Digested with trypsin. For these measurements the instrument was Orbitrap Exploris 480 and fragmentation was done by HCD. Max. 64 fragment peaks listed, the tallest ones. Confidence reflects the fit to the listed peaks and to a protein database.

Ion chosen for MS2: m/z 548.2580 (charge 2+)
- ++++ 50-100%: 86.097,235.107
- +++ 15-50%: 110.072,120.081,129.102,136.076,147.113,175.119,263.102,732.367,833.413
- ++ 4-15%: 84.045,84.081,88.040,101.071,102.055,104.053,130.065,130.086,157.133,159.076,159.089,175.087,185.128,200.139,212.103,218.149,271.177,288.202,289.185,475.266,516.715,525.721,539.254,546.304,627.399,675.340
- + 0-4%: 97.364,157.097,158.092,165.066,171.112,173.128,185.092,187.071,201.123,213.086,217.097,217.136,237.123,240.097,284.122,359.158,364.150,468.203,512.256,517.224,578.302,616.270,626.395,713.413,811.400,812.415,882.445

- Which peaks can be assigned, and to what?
  84.045 (immonium E-H2O), 84.081 (immonium K-NH3), 88.040 (a1), 102.055 (immonium E), 120.081 (immonium F), 129.102 (y1-H2O), 130.086 (y1-NH3), 147.113 (y1), 159.076 (int. TG), 159.089 (immonium W), 187.071 (int. GE), 200.139 (y2-H2O), 201.123 (y2-NH3), 218.149 (y2), 235.107 (a2), 263.102 (b2), 271.177 (y3-H2O), 289.185 (y3), 359.158 (int. TGEA), 364.150 (b3), 475.266 (y4), 539.254 (p-H2O(2+)), 546.304 (y5), 675.340 (y6), 732.367 (y7), 833.413 (y8)

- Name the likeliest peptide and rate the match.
  DFTGEAWAAK
Confidence: 0.99

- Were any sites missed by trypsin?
  None.

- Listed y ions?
  y1, y2, y3, y4, y5, y6, y7 and y8.